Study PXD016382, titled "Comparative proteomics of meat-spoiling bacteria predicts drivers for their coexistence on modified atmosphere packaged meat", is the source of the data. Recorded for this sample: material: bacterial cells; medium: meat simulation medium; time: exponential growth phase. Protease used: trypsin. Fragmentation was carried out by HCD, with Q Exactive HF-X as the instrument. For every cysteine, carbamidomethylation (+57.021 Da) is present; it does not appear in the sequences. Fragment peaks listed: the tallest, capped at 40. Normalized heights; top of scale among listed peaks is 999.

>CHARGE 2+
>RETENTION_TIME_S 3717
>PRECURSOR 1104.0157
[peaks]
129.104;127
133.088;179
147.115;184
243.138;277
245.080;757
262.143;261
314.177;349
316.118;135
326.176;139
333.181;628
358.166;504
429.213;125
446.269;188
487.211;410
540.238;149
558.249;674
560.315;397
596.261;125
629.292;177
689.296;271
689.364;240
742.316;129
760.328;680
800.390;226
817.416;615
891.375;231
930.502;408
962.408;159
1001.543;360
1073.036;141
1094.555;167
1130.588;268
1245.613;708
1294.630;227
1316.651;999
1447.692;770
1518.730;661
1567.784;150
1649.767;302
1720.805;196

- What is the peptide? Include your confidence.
  DELEAMAMADEAIQENIADK, near certain, 99%

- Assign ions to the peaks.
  {"1316.651": "y12", "1447.692": "y13", "245.080": "b2", "1245.613": "y11", "760.328": "b7", "558.249": "b5", "1518.730": "y14", "333.181": "y3", "817.416": "y7", "358.166": "b3", "487.211": "b4", "930.502": "y8", "560.315": "y5", "1001.543": "y9", "314.177": "internal LEA", "1649.767": "y15", "243.138": "internal EL", "689.296": "b6", "1130.588": "y10", "262.143": "y2", "891.375": "b8", "800.390": "y7-NH3", "1720.805": "y16", "446.269": "y4", "147.115": "y1", "962.408": "b9", "540.238": "b5-H2O", "316.118": "internal ADE", "742.316": "b7-H2O", "129.104": "y1-H2O"}

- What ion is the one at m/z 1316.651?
  The signal at m/z 1316.651 is annotated y12: the last 12 residues (ADEAIQENIADK), charge 1+.

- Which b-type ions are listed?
  b2, b3, b4, b5, b6, b7, b8 and b9.

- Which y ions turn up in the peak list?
  y1, y2, y3, y4, y5, y7, y8, y9, y10, y11, y12, y13, y14, y15 and y16.